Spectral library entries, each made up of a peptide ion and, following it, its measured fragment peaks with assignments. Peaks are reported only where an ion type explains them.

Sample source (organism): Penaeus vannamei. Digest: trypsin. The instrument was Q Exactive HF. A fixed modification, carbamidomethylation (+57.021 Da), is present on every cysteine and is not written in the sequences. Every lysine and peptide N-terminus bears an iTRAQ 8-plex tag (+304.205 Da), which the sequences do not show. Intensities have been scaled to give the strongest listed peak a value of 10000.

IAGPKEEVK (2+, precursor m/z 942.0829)
-----
    390.294 / 1824 <a1>
    418.290 / 10000 <b1>
    451.312 / 4242 <y1>
    489.327 / 3841 <b2>
    546.347 / 1747 <b3>
    550.384 / 1170 <y2>
    669.413 / 593 <y6^2>
    679.427 / 786 <y3>
    697.920 / 708 <y7^2>
    733.445 / 1470 <y8^2>
    808.472 / 567 <y4>
    933.083 / 590 <precursor-H2O^2>
    933.572 / 567 <precursor-NH3^2>
    1333.771 / 1034 <b7>
    1337.824 / 894 <y6>
    1394.835 / 1993 <y7>
    1432.832 / 908 <b8>
    1465.873 / 2723 <y8>
-----
Certainty: high

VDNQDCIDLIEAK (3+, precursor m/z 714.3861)
-----
    102.055 / 1275 <Imm-E>
    404.276 / 4686 <b1>
    451.314 / 10000 <y1>
    519.303 / 2294 <b2>
    522.356 / 2831 <y2>
    651.395 / 3778 <y3>
    764.469 / 1420 <y4>
    876.432 / 1797 <b5>
    1264.583 / 2850 <b8>
-----
Certainty: high

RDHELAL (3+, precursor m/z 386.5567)
-----
    102.055 / 1067 <Imm-E>
    110.071 / 1343 <Imm-H>
    132.102 / 2996 <y1>
    203.139 / 925 <y2>
    288.671 / 1885 <b2^2>
    348.690 / 555 <b3-NH3^2>
    357.201 / 5361 <b3^2>
    413.210 / 692 <b4-NH3^2>
    421.723 / 10000 <b4^2>
    478.265 / 2517 <b5^2>
    513.785 / 566 <b6^2>
    576.338 / 1384 <b2>
    842.437 / 490 <b4>
-----
Certainty: fairly high